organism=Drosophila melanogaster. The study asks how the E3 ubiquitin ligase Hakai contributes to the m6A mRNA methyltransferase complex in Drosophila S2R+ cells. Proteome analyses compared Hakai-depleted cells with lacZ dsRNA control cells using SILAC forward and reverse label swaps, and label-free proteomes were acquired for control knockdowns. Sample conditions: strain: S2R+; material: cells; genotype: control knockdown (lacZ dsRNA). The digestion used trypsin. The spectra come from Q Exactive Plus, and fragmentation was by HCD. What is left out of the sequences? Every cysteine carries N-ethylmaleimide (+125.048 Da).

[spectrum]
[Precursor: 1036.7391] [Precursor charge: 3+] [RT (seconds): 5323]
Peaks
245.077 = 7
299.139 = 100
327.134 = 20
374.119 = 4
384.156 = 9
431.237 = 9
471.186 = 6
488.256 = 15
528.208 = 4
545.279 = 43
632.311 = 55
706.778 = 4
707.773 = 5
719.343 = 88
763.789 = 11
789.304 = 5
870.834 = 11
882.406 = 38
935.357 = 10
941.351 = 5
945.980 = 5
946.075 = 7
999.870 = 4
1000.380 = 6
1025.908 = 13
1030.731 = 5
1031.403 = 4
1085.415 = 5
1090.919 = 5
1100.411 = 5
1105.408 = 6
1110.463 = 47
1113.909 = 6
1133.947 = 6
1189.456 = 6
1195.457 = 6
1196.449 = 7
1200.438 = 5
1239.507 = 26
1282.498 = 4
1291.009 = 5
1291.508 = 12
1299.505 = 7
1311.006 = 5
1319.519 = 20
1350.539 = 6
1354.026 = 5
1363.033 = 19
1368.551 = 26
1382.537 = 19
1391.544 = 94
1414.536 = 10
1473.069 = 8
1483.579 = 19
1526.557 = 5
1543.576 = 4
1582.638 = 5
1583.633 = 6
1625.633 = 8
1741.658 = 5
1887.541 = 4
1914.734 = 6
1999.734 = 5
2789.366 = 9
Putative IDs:
* YYGSGGEQSEHSEDVDEECYSSGGGGAAR (confidence 0.99)
Calculated monoisotopic mass: 3107.1959 Da
Precursor mass error: -0.1 ppm
Intensity explained: 87%
Source protein: LP18708p (nocte, Q9W2U7)
Residues whose order the peaks leave open: G6-Q8, S9-E10, E13-D14, G25-R29
Fragment assignments: {"y5": 431.237, "y6": 488.256, "y7": 545.279, "y8": 632.311, "y9": 719.343, "y10": 882.406, "y11": 1110.463, "y12": 1239.507, "y13": 1368.551, "y14": 1483.579, "y15": 1582.638, "y19^2+": 1025.908, "y21^2+": 1133.947, "y24^2+": 1291.009, "y25^2+": 1319.519, "y26^2+": 1363.033, "y27^2+": 1391.544, "y28^2+": 1473.069, "b2": 327.134, "b3": 384.156, "b4": 471.186, "b5": 528.208, "b11": 1195.457, "b12": 1282.498, "b14": 1526.557, "b14^2+": 763.789, "b15": 1625.633, "b16^2+": 870.834, "b17^2+": 935.357, "b18^2+": 999.870, "b19^2+": 1113.909, "y13-H2O": 1350.539, "y22-NH3^2+": 1189.456, "y26-H2O^2+": 1354.026, "y27-H2O^2+": 1382.537, "a2": 299.139, "p-H2O^3+": 1030.731, "ED internal": 245.077, "DEE internal": 374.119, "b18^2+ 13C": 1000.380, "y24^2+ 13C": 1291.508, "y15 13C": 1583.633}